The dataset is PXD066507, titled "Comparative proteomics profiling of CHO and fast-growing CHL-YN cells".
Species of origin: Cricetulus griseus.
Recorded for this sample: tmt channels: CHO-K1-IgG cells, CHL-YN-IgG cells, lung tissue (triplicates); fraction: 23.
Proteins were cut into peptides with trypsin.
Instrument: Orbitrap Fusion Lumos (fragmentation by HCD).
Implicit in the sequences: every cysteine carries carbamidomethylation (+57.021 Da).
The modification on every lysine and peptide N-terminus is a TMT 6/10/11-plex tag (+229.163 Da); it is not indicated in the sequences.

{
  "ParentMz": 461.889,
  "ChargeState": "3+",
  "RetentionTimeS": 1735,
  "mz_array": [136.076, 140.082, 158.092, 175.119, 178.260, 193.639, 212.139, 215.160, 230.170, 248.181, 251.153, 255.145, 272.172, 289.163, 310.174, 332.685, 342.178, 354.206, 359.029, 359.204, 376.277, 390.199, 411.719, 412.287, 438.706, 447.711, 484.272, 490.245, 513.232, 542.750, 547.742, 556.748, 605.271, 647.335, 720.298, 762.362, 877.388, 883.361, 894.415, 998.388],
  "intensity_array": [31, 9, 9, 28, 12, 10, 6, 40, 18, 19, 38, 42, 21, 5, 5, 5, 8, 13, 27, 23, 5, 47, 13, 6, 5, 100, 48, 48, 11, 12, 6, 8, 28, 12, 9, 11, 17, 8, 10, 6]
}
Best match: RDYDDMSPR (firm, 99%)
PTMs: only the fixed ones | Formula: C54[13C]4H91N16[15N]O20S | Theoretical neutral mass: 1382.6452 Da | Intensity explained: 78% | Residues the ladder does not order: none
Fragment assignments: 447.711: b5++, 484.272: b2-NH3, 490.245: y4, 390.199: b4++, 255.145: y2-NH3, 251.153: b2++, 136.076: imm. Y, 175.119: y1, 605.271: y5, 359.204: y3, 272.172: y2, 230.170: tag ion, 877.388: b5-NH3, 647.335: b3-NH3, 513.232: b6++, 762.362: b4-NH3, 193.639: b1++, 894.415: b5, 158.092: y1-NH3, 720.298: y6, 556.748: b7++, 883.361: y7, 342.178: y3-NH3, 998.388: y8, 547.742: b7-H2O++, 332.685: b3++, 438.706: b5-H2O++